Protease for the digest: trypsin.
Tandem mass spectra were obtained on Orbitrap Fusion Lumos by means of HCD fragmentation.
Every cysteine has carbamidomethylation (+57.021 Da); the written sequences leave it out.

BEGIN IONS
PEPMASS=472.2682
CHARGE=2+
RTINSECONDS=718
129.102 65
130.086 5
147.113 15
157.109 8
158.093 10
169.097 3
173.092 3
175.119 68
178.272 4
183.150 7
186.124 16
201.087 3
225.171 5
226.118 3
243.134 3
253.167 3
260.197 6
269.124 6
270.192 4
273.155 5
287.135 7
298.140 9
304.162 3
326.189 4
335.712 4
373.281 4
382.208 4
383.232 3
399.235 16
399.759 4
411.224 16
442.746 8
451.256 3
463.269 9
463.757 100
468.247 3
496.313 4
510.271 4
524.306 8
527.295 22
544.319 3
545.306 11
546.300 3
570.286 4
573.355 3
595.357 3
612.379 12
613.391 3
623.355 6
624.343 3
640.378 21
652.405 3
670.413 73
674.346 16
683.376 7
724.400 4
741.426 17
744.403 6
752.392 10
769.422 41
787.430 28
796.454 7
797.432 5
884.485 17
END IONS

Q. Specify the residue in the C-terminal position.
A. Arginine (R).

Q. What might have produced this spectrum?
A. RLEQLER (confidence 0.90)

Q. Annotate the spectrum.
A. 157.109 y1-H2O | 158.093 y1-NH3 | 175.119 y1 | 243.134 internal LE | 253.167 b2-NH3 | 270.192 b2 | 273.155 y4++ | 287.135 y2-NH3 | 304.162 y2 | 382.208 b3-NH3 | 399.235 b3 | 463.269 prec-H2O++ | 463.757 prec-NH3++ | 510.271 b4-NH3 | 527.295 b4 | 545.306 y4 | 612.379 a5 | 623.355 b5-NH3 | 640.378 b5 | 674.346 y5 | 741.426 a6 | 752.392 b6-NH3 | 769.422 b6 | 787.430 y6

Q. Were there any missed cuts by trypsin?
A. Missed cleavages: 1; C-terminal to R1.

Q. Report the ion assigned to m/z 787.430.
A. m/z 787.430: y6, the last 6 residues (LEQLER), charge 1+.

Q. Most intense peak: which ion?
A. The m/z 463.757 peak is prec-NH3++, meaning the whole peptide after loss of ammonia.